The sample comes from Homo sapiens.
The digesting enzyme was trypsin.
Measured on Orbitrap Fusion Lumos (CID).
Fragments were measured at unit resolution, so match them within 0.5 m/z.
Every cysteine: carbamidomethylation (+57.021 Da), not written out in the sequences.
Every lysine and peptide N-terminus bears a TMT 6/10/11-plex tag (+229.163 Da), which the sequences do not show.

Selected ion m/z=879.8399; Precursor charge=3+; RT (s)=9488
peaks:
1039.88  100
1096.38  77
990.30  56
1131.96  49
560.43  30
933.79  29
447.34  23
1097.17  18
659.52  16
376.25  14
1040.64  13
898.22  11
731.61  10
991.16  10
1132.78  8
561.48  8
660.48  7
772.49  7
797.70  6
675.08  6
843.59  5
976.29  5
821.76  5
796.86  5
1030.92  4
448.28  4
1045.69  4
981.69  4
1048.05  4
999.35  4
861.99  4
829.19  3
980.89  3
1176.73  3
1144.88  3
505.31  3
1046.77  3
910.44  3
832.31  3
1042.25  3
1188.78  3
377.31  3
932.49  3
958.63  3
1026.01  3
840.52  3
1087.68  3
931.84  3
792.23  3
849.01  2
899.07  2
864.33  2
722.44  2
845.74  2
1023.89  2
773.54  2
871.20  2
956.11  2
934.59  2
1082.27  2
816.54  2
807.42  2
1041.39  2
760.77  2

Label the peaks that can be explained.
- y1 +K, 376.25
- y2 +A, 447.34
- y3 +L, 560.43
- y4 +V, 659.52
- y5 +L, 772.49
- y6 +A, 843.59
- y7 +D, 958.63
- y8 +S, 1045.69
- y9 +M, 1176.73
- b6, 910.44
- b10++, 675.08
- b11++ +L, 731.61
- b13++ +MS, 840.52
- b14++ +D, 898.22
- b15++ +A, 933.79
- b16++ +L, 990.30
- b17++ +V, 1039.88
- b18++ +L, 1096.38
- b19++ +A, 1131.96
- y1 M+1, 377.31
- y2 M+1, 448.28
- y3 M+1, 561.48
- y4 M+1, 660.48
- y5 M+1, 773.54
- y8 M+1, 1046.77

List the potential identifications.
NVHTQTPLLDLMSDALVLAK, 0.99